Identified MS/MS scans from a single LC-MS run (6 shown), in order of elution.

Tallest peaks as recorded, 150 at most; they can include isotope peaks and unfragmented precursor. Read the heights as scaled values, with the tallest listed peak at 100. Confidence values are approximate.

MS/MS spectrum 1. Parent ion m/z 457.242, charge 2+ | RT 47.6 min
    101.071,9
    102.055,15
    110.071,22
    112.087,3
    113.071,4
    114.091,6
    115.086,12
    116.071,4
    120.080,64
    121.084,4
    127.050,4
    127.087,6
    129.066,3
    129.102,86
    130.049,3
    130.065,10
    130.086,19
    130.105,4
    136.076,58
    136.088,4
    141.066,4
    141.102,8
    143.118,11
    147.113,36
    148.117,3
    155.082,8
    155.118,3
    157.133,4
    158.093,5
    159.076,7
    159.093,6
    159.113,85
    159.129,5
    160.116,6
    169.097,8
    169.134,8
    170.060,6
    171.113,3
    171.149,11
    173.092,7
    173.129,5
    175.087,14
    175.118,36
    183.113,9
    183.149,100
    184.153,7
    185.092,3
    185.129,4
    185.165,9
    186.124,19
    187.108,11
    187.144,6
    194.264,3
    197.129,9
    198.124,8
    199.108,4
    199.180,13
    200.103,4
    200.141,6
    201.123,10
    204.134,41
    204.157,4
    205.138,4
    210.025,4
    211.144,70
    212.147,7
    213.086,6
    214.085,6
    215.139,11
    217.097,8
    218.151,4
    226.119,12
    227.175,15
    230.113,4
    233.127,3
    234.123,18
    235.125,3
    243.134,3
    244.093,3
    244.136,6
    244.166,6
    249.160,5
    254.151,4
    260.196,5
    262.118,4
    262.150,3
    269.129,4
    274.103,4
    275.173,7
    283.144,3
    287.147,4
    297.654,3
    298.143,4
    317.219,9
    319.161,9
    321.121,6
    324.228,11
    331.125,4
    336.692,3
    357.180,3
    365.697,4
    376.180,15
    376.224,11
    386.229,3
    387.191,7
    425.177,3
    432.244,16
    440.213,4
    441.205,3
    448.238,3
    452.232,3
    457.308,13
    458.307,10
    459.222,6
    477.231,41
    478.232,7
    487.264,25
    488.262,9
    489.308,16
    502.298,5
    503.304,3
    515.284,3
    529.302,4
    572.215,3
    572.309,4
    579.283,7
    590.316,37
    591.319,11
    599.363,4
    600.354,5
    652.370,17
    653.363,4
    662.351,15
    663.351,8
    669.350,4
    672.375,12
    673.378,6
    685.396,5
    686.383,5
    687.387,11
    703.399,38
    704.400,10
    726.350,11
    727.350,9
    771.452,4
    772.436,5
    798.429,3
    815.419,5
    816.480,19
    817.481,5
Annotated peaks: 147.113 -> y1 +K | 218.151 -> y2 +A | 275.173 -> y3 +G | 376.224 -> y4 +T | 489.308 -> y5 +L | 652.370 -> y6 +Y | 262.118 -> b2 +NF | 425.177 -> b3 +Y | 129.102 -> y1-H2O | 130.086 -> y1-NH3 | 200.141 -> y2-H2O | 201.123 -> y2-NH3 | 234.123 -> a2 | 448.238 -> p-H2O²⁺ | 120.080 -> Imm-F | 136.076 -> Imm-Y | 121.084 -> Imm-F 13C | 148.117 -> y1 13C | 235.125 -> a2 13C
Peptide: NFYLTGAK
How sure: very strong
Chemical formula: C43H64N10O12 | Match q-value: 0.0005 | Order not shown by the fragments: N1-F2

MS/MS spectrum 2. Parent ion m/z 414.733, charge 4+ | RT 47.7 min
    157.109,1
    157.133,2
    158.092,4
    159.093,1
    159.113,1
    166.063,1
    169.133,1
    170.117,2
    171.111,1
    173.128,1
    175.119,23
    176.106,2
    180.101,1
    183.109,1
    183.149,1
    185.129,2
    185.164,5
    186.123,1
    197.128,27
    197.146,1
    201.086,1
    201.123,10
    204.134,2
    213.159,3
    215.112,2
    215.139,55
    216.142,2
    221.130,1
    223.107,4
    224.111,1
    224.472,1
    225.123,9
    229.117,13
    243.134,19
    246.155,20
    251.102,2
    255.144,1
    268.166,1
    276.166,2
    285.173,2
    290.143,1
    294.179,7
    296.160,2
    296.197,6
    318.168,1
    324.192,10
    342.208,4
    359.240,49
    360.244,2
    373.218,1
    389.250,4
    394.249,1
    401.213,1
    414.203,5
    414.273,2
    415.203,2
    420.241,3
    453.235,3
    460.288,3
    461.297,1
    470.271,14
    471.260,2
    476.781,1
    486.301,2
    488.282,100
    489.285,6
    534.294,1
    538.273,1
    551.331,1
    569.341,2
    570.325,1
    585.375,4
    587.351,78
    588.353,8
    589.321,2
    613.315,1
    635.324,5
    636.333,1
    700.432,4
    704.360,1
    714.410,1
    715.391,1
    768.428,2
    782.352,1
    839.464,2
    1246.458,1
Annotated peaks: 175.119 -> y1 +R | 276.166 -> y2 +T | 389.250 -> y3 +I | 460.288 -> y4 +A | 589.321 -> y5 +E | 704.360 -> y6 +D | 768.428 -> b7 | 839.464 -> b8 +A | 420.241 -> b8²⁺ | 476.781 -> b9²⁺ +I | 534.294 -> b10²⁺ +D | 157.109 -> y1-H2O | 158.092 -> y1-NH3 | 186.123 -> y3-H2O²⁺ | 551.331 -> b5-NH3
Peptide: KRPVSAEAIDEAITR
How sure: strong
Chemical formula: C70H122N22O24 | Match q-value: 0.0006 | Order not shown by the fragments: K1-E7

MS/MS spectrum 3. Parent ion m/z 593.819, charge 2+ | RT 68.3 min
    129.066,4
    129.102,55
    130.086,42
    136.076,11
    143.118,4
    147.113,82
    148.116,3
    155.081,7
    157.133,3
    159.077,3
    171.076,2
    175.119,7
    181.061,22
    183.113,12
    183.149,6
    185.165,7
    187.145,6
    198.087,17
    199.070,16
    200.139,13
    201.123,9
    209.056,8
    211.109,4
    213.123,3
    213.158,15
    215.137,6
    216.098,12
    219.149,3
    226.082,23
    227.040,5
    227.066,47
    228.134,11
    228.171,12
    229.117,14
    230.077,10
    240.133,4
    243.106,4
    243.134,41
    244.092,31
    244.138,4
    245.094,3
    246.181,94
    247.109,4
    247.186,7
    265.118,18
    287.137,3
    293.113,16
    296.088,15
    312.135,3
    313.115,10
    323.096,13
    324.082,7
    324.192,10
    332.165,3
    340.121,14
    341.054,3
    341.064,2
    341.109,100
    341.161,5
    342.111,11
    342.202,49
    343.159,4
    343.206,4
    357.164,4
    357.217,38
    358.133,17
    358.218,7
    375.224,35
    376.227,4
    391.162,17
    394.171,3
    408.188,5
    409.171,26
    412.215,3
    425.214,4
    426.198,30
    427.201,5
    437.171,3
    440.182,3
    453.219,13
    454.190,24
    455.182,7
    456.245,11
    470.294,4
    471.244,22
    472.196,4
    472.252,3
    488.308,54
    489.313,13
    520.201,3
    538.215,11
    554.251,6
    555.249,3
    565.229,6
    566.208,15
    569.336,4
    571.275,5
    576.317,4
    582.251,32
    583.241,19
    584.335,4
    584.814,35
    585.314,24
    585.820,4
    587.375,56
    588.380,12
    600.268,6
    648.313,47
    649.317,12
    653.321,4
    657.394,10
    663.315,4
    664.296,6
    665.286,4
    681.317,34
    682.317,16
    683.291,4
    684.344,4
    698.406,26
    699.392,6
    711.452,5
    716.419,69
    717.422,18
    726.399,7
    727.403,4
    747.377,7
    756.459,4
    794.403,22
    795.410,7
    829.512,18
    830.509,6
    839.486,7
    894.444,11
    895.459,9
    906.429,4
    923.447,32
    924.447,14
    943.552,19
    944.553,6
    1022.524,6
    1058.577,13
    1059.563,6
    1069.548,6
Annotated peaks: 147.113 -> y1 +K | 246.181 -> y2 +V | 375.224 -> y3 +E | 488.308 -> y4 +L | 587.375 -> y5 +V | 716.419 -> y6 +E | 829.512 -> y7 +L | 943.552 -> y8 +N | 1058.577 -> y9 +D | 244.092 -> b2 +QD | 358.133 -> b3 +N | 600.268 -> b5 +LE | 129.102 -> y1-H2O | 130.086 -> y1-NH3 | 228.171 -> y2-H2O | 357.217 -> y3-H2O | 470.294 -> y4-H2O | 698.406 -> y6-H2O | 699.392 -> y6-NH3 | 226.082 -> b2-H2O | 227.066 -> b2-NH3 | 340.121 -> b3-H2O | 341.109 -> b3-NH3 | 454.190 -> b4-NH3 | 582.251 -> b5-H2O | 583.241 -> b5-NH3 | 681.317 -> b6-H2O | 794.403 -> b7-H2O | 923.447 -> b8-H2O | 1022.524 -> b9-H2O | 216.098 -> a2 | 584.814 -> p-H2O²⁺ | 185.165 -> int. VL-CO | 200.139 -> int. NL-CO | 201.123 -> int. EV-CO | 211.109 -> int. EV-H2O | 213.158 -> int. VL | 215.137 -> int. LE-CO | 228.134 -> int. NL | 229.117 -> int. EV | 230.077 -> int. DN | 243.134 -> int. LE | 324.192 -> int. LEV-H2O | 342.202 -> int. LEV | 343.159 -> int. DNL | 456.245 -> int. NLEV | 471.244 -> int. EVLE | 148.116 -> y1 13C | 244.138 -> int. LE 13C | 245.094 -> b2 13C | 247.186 -> y2 13C | 342.111 -> b3-NH3 13C | 343.206 -> int. LEV 13C | 358.218 -> y3-H2O 13C | 376.227 -> y3 13C | 489.313 -> y4 13C | 585.314 -> p-H2O²⁺ 13C | 585.820 -> p-H2O²⁺ 13C2 | 588.380 -> y5 13C | 682.317 -> b6-H2O 13C | 717.422 -> y6 13C | 795.410 -> b7-H2O 13C | 830.509 -> y7 13C | 924.447 -> b8-H2O 13C | 944.553 -> y8 13C
Peptide: QDNLEVLEVK
How sure: very strong
Chemical formula: C51H87N13O19 | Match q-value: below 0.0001 | Order not shown by the fragments: none
Probably mixed in: EYFVPSMSAR/2 at m/z 593.78, with 175.119 -> y1 | 293.113 -> b2 | 440.182 -> b3 | 648.313 -> y6 | 747.377 -> y7 | 894.444 -> y8

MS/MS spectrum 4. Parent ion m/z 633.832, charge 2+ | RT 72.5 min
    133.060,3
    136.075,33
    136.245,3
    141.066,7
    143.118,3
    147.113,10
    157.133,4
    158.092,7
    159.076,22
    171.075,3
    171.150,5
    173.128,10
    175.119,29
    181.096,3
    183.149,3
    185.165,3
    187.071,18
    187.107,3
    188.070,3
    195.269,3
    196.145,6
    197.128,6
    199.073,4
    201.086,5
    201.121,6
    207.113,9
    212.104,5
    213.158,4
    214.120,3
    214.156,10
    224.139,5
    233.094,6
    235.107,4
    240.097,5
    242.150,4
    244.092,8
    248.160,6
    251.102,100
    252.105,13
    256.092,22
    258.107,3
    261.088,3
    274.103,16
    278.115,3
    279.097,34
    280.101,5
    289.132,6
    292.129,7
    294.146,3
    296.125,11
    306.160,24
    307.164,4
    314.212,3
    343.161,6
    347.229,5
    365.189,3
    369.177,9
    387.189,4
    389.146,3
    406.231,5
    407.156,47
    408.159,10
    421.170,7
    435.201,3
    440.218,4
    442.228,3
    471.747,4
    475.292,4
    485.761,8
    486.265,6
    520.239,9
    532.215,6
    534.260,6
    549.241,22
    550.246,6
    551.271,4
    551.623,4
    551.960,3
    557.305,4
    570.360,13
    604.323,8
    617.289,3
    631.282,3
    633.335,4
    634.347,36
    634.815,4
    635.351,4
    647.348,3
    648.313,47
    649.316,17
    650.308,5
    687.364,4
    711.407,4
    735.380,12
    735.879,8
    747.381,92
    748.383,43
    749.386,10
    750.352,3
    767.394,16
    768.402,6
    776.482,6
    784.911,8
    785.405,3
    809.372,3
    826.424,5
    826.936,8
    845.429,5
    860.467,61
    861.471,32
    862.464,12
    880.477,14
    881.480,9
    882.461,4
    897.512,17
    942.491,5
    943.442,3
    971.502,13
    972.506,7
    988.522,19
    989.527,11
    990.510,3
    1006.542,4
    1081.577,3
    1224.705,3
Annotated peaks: 147.113 -> y1 +K | 248.160 -> y2 +T | 347.229 -> y3 +V | 475.292 -> y4 +Q | 767.394 -> y6 +YE | 880.477 -> y7 +L | 187.071 -> b2 +DA | 274.103 -> b3 +S | 387.189 -> b4 +L | 862.464 -> y7-H2O | 256.092 -> b3-H2O | 369.177 -> b4-H2O | 159.076 -> a2 | 136.075 -> Imm-Y | 768.402 -> y6 13C | 881.480 -> y7 13C
Peptide: DASLLYEQVTK
How sure: very strong
Chemical formula: C56H91N13O20 | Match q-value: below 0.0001 | Order not shown by the fragments: D1-A2, Y6-E7

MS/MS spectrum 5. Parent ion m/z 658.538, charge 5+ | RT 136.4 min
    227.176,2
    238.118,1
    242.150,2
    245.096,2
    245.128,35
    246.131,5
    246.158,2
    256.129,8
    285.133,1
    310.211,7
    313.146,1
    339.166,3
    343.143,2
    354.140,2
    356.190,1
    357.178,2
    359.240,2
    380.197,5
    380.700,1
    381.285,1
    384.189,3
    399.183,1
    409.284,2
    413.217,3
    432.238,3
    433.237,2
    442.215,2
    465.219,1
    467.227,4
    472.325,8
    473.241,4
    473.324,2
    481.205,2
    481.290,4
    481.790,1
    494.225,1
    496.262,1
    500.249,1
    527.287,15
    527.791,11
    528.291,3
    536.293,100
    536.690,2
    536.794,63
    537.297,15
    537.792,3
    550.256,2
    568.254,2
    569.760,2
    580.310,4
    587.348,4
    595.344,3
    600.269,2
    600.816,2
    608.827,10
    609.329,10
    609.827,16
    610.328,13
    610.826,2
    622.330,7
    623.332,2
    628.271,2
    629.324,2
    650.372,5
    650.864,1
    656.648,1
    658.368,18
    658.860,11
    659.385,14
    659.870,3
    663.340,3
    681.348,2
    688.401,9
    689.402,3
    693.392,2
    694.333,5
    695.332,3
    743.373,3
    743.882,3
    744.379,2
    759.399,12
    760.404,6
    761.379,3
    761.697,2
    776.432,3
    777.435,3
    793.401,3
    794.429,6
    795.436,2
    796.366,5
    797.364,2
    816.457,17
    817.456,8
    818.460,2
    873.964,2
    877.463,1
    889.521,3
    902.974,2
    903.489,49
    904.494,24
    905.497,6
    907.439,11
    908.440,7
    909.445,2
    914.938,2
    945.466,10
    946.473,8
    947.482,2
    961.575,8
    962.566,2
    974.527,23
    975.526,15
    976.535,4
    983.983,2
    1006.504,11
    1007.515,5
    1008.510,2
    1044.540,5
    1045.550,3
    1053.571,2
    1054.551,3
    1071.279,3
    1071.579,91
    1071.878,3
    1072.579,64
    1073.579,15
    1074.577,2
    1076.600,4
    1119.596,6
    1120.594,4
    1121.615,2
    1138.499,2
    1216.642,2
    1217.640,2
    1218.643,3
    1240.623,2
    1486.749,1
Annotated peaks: 622.330 -> y5 | 759.399 -> y6 +H | 380.197 -> y6²⁺ | 945.466 -> y7 +W | 473.241 -> y7²⁺ | 1044.540 -> y8 +V | 629.324 -> y10²⁺ +NV | 743.373 -> y12²⁺ +PM | 914.938 -> y15²⁺ +DLD | 227.176 -> b2 +IL | 580.310 -> b5 +SHE | 693.392 -> b6 +I | 794.429 -> b7 +T | 1240.623 -> y10-NH3 | 776.432 -> b7-H2O | 889.521 -> b8-H2O | 380.700 -> y6²⁺ 13C | 623.332 -> y5 13C | 760.404 -> y6 13C | 777.435 -> b7-H2O 13C | 795.436 -> b7 13C | 946.473 -> y7 13C | 947.482 -> y7 13C2 | 1045.550 -> y8 13C
Peptide: ILSHEITLTPAFHDLDPMNVVWHGNYLR
How sure: strong
Chemical formula: C151H226N40O41S | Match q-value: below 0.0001 | Order not shown by the fragments: S3-E5, L8-H13, D14-D16, P17-M18, N19-V20, G24-R28

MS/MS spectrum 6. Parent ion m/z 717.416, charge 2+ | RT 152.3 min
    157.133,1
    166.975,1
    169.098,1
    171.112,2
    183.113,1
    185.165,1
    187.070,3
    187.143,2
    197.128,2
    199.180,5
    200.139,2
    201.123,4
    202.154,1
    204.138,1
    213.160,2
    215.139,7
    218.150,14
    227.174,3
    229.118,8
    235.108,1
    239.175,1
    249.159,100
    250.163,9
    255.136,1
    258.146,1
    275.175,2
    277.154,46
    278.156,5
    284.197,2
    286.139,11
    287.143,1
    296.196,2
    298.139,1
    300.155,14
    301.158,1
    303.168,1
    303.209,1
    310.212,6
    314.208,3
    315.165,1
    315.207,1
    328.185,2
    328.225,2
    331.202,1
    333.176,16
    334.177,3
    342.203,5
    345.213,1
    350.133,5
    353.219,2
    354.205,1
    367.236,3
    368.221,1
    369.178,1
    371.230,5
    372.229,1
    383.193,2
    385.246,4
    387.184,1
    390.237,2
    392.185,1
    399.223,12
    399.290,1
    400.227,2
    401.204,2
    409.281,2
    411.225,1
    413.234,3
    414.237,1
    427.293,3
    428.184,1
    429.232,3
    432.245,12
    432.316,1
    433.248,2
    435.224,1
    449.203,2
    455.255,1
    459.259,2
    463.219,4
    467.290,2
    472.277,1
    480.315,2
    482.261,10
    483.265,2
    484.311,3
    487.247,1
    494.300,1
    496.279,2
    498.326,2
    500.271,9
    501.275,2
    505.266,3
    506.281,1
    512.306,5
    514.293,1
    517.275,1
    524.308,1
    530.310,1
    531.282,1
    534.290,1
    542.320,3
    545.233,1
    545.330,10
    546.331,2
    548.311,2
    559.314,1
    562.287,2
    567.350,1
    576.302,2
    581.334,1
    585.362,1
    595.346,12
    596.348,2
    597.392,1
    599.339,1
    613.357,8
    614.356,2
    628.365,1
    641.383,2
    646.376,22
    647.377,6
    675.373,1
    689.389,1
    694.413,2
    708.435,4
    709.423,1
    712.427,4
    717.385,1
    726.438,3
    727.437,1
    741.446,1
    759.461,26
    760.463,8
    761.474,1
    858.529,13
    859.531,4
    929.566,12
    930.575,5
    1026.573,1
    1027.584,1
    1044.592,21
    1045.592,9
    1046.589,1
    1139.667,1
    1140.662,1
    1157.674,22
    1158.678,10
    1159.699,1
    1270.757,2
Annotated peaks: 218.150 -> y2 +AK | 333.176 -> y3 +D | 432.245 -> y4 +V | 545.330 -> y5 +L | 646.376 -> y6 +T | 759.461 -> y7 +I | 858.529 -> y8 +V | 929.566 -> y9 +A | 1044.592 -> y10 +D | 1157.674 -> y11 +L | 1270.757 -> y12 +L | 277.154 -> b2 +YL | 390.237 -> b3 +L | 505.266 -> b4 +D | 576.302 -> b5 +A | 675.373 -> b6 +V | 200.139 -> y2-H2O | 201.123 -> y2-NH3 | 315.165 -> y3-H2O | 414.237 -> y4-H2O | 628.365 -> y6-H2O | 741.446 -> y7-H2O | 371.230 -> y7-H2O²⁺ | 1026.573 -> y10-H2O | 1139.667 -> y11-H2O | 249.159 -> a2 | 548.311 -> a5 | 647.377 -> a6 | 171.112 -> int. AV | 185.165 -> int. VI-CO | 187.070 -> int. DA | 187.143 -> int. IT-CO | 197.128 -> int. IT-H2O | 199.180 -> int. LL-CO | 213.160 -> int. VI | 215.139 -> int. IT | 227.174 -> int. LL | 229.118 -> int. LD | 284.197 -> int. AVI | 286.139 -> int. DAV | 296.196 -> int. VIT-H2O | 300.155 -> int. LDA | 310.212 -> int. ITL-H2O | 314.208 -> int. VIT | 328.185 -> int. LVD | 328.225 -> int. ITL | 342.203 -> int. LLD | 385.246 -> int. AVIT | 399.223 -> int. LDAV | 427.293 -> int. VITL | 429.232 -> int. TLVD | 250.163 -> a2 13C | 278.156 -> b2 13C | 287.143 -> int. DAV 13C | 301.158 -> int. LDA 13C | 334.177 -> y3 13C | 400.227 -> int. LDAV 13C | 433.248 -> y4 13C | 546.331 -> y5 13C | 760.463 -> y7 13C | 859.531 -> y8 13C | 930.575 -> y9 13C | 1027.584 -> y10-H2O 13C | 1045.592 -> y10 13C | 1046.589 -> y10 13C2 | 1140.662 -> y11-H2O 13C | 1158.678 -> y11 13C
Peptide: YLLDAVITLVDAK
How sure: very strong
Chemical formula: C67H112N14O20 | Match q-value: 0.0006 | Order not shown by the fragments: A12-K13

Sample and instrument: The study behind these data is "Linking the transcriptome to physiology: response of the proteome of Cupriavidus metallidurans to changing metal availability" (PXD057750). Species of origin: Cupriavidus metallidurans CH34. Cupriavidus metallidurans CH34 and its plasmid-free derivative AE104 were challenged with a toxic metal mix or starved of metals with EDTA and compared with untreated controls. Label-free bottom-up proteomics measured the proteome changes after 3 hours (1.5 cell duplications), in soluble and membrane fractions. Experimental condition: medium: Tris-buffered mineral salt medium with sodium gluconate. Peptides were produced with trypsin as the protease. These are HCD spectra acquired on Orbitrap Exploris 480.